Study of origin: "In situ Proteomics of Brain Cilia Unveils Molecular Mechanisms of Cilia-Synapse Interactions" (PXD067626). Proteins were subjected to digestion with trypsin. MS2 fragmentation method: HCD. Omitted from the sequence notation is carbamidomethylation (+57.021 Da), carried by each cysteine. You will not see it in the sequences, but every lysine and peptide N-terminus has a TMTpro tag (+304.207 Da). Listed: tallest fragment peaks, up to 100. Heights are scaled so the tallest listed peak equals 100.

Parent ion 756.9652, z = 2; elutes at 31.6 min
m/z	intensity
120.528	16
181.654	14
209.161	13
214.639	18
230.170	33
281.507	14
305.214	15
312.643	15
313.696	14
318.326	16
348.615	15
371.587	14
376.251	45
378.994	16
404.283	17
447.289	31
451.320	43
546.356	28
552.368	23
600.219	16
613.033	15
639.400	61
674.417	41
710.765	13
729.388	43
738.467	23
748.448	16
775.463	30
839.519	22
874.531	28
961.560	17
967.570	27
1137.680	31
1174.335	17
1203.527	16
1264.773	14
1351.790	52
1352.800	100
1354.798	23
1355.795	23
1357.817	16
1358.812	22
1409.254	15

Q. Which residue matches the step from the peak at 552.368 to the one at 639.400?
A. The distance between the peaks is 87.032, which fits the residue mass of serine (S), 87.032.

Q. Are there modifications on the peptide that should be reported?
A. Negative.

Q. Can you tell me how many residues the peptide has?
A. It has 9 residues.

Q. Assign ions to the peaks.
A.
451.320  y1 +K
552.368  y2 +T
639.400  y3 +S
738.467  y4 +V
839.519  y5 +T
967.570  y6 +Q
1137.680  y8 +AV
376.251  b1 +A
447.289  b2 +A
546.356  b3 +V
674.417  b4 +Q
775.463  b5 +T
874.531  b6 +V
961.560  b7 +S
748.448  precursor-NH3(2+)
305.214  tag ion

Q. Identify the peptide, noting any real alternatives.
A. AAVQTVSTK (prob. 0.99)

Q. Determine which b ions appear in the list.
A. b1, b2, b3, b4, b5, b6 and b7.

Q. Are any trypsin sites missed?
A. No missed sites.

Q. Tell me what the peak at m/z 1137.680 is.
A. The ion y8 gives the peak at m/z 1137.680; it corresponds to the last 8 residues (AVQTVSTK), charge 1+.

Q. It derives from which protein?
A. Bifunctional glutamate/proline--tRNA ligase (Eprs1, Q8CGC7), residues 807 to 815.